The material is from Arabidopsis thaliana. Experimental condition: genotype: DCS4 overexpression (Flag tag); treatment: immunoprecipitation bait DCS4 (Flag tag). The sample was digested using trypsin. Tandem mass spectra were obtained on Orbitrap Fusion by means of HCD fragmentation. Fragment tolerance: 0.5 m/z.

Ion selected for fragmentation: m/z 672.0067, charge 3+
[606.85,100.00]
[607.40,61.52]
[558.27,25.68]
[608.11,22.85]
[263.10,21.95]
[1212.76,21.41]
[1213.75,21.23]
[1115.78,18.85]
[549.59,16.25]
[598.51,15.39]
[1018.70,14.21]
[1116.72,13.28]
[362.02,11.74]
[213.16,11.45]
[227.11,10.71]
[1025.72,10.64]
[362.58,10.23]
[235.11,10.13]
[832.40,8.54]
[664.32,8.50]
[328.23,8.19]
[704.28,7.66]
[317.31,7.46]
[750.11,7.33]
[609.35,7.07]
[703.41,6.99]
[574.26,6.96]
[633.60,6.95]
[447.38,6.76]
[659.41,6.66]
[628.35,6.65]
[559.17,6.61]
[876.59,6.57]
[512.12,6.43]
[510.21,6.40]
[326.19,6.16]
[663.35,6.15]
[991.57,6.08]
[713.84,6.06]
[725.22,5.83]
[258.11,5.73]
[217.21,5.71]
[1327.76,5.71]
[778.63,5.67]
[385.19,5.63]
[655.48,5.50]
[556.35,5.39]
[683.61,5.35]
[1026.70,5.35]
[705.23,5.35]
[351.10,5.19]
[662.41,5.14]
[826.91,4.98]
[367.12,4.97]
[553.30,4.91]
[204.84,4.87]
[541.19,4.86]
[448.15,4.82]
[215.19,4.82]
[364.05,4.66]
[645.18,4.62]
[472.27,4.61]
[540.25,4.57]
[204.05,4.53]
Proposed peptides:
  FDVILVDPPWEEYVHR (99%)
Mods: none
Share of listed intensity explained: 40%
Backbone bonds with an ion: 7 of 15
Precursor neutral mass: 2012.998 Da
Residues the ladder does not order: F1-D2, V3-V6, E12-R16
Identified fragments:
606.85: y9++
558.27: y8++
263.10: b2
1212.76: y9
1115.78: y8
549.59: y8-H2O++
1018.70: y7
1116.72: y8 M+1
235.11: a2
832.40: y6
664.32: y10++
703.41: y5
876.59: y14++
1327.76: y10